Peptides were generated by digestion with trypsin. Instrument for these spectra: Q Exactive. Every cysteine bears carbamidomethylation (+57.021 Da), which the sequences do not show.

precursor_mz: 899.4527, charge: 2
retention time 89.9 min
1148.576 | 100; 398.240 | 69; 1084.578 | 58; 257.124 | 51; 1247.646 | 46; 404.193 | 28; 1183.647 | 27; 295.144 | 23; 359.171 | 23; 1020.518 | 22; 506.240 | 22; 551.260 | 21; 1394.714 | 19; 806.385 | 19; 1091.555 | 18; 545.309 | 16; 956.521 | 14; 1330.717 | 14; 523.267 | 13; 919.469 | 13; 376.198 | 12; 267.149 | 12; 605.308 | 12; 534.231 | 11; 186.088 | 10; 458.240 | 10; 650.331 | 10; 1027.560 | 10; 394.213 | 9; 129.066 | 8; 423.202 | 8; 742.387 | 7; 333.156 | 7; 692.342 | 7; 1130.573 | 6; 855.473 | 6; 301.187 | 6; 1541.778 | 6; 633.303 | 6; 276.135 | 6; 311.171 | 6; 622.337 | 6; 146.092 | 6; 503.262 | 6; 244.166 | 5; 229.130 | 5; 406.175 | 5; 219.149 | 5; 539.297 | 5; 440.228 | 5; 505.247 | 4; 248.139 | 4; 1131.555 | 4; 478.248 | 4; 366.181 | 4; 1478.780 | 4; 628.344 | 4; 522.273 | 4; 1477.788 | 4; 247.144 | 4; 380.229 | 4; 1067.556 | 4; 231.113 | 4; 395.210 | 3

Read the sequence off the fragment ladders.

The precursor's neutral mass is 1796.891 Da, given m/z 899.4527 and charge 2+.

The y series is read from the C-terminus and starts from water plus a proton (19.018):
y2 244.166: +225.148 = a gap, perhaps K + P
y3 301.187: +57.021 = G
y4 398.240: +97.053 = P
y5 545.309: +147.069 = F
y6 692.342: +147.033 = M(+15.99)
y7 806.385: +114.043 = N
y8 919.469: +113.084 = L/I
y9 1020.518: +101.049 = T
y10 1091.555: +71.037 = A
y11 1148.576: +57.021 = G
y12 1247.646: +99.070 = V
y13 1394.714: +147.068 = F
y14 1541.778: +147.064 = F
Whole peptide (MH+) minus the last y ion: 256.12 = tentatively Q + Q

b ions in order from the N-terminus, measured from a proton (1.007):
b ion 129.066: +128.059 = a gap, perhaps Q, or A + G
b ion 257.124: +128.058 = Q
b ion 404.193: +147.069 = F
b ion 551.260: +147.067 = F
b ion 650.331: +99.071 = V

Together the steps give <gap 128.059>QFFVGATLNM(+15.99)FPG<gap 225.148>, with each open stretch written as its mass. Read L as L or I.

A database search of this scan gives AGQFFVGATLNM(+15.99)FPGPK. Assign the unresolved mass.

AG weighs 128.059, for the gap of 128.059.
PK weighs 225.148, for the gap of 225.148.
Whole peptide: calculated 1796.892 Da, measured 1796.891.

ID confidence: 98%
What each peak is: [(129.066, "b2"), (186.088, "int GQ"), (219.149, "int FV-28"), (229.130, "a3"), (244.166, "y2"), (247.144, "int FV"), (248.139, "int QF-28"), (257.124, "b3"), (267.149, "int FF-28"), (276.135, "int QF"), (295.144, "int FF"), (301.187, "y3"), (333.156, "int GQF"), (376.198, "a4"), (380.229, "y4-18"), (394.213, "int FFV"), (398.240, "y4"), (404.193, "b4"), (423.202, "int QFF"), (522.273, "int QFFV"), (523.267, "a5"), (534.231, "b5-17"), (545.309, "y5"), (551.260, "b5"), (622.337, "a6"), (628.344, "y6-64"), (633.303, "b6-17"), (650.331, "b6"), (692.342, "y6"), (742.387, "y7-64"), (806.385, "y7"), (855.473, "y8-64"), (919.469, "y8"), (956.521, "y9-64"), (1020.518, "y9"), (1027.560, "y10-64"), (1084.578, "y11-64"), (1091.555, "y10"), (1130.573, "y11-18"), (1131.555, "y11-17"), (1148.576, "y11"), (1183.647, "y12-64"), (1247.646, "y12"), (1330.717, "y13-64"), (1394.714, "y13"), (1477.788, "y14-64"), (1478.780, "y14-64 13C"), (1541.778, "y14")]